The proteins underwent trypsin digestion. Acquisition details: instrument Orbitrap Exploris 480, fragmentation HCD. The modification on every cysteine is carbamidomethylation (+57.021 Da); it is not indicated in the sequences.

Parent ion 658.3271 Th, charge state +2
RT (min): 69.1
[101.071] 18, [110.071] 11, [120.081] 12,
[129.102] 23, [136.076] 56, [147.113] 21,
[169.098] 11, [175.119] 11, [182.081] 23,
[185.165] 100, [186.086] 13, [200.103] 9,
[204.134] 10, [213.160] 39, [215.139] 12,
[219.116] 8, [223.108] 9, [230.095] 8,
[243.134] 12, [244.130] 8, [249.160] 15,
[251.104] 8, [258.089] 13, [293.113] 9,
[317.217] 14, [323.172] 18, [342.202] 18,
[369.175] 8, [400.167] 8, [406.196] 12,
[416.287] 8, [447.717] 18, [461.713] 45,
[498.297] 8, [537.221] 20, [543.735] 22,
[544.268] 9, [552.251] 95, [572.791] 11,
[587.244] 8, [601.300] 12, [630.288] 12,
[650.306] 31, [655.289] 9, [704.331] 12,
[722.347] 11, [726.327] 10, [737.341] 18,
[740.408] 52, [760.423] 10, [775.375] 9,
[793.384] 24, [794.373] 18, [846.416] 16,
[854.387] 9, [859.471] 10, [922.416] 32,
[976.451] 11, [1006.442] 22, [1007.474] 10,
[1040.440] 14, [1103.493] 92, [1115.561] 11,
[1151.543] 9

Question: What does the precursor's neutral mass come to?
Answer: It comes to 1314.640 Da, via (m/z − 1.00728) × 2.

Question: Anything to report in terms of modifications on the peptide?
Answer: No modification to report.

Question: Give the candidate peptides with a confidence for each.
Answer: VLPCAAHLSGQY (confidence 99%)

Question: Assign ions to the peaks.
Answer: 182.081 y1; 704.331 y6; 775.375 y7; 846.416 y8; 1006.442 y9; 1103.493 y10; 552.251 y10^2+; 213.160 b2; 293.113 y2-17; 543.735 y10-17^2+; 185.165 a2; 186.086 int(GQ); 230.095 int(PC-28); 258.089 int(PC); 400.167 int(PCAA); 537.221 int(PCAAH); 650.306 int(PCAAHL); 101.071 imm Q; 110.071 imm H; 136.076 imm Y

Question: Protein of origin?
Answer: Malate dehydrogenase (mdh, O33525, Rhizobium johnstonii), residues 253 to 264 (not unique: other genes encoding it, 1).